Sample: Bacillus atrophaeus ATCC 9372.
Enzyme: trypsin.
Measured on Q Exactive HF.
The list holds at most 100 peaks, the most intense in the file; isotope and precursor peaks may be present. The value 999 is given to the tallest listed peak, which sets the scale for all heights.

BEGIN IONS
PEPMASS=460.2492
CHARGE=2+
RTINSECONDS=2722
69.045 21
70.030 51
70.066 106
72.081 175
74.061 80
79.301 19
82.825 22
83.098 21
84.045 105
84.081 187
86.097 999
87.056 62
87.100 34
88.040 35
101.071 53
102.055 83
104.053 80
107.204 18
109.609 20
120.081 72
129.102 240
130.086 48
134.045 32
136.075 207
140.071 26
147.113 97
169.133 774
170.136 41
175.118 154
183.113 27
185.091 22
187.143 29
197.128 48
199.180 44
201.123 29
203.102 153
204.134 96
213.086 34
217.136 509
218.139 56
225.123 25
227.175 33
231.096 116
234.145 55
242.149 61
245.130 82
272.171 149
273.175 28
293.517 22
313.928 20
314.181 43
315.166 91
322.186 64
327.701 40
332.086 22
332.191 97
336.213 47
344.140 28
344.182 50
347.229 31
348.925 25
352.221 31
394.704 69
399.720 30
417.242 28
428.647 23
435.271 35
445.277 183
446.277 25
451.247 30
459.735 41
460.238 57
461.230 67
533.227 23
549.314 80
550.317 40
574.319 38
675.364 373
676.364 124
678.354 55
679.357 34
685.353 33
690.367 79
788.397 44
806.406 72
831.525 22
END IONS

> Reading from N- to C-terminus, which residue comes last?
K (lysine).

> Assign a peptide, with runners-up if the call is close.
1. LMTELQGK (99%)

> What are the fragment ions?
ion	m/z
immonium T	74.061
immonium E-H2O	84.045
immonium K-NH3	84.081
immonium L/I	86.097
immonium L/I 13C	87.100
immonium Q	101.071
immonium E	102.055
immonium M	104.053
y1-H2O	129.102
y1-NH3	130.086
y1	147.113
int TE-CO	203.102
y2	204.134
int TE-H2O	213.086
a2	217.136
a2 13C	218.139
int TE	231.096
int LQ	242.149
b2	245.130
y3-H2O	314.181
y3-NH3	315.166
y3	332.191
int TEL	344.182
y7-H2O++	394.704
y4	445.277
y4 13C	446.277
precursor-H2O++	451.247
y5	574.319
y6	675.364
y6 13C	676.364
y7-H2O	788.397
y7	806.406

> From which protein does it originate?
Carboxy-terminal processing protease (BATR1942_08490, A0ABM5LXJ9), residues 440 to 447.

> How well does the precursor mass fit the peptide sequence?
Referenced to the computed m/z of 460.2495, the error is -0.7 ppm.

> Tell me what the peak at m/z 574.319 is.
The ion at m/z 574.319 is y5, corresponding to the last 5 residues (ELQGK), charge 1+.

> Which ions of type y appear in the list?
y1, y2, y3, y4, y5, y6 and y7.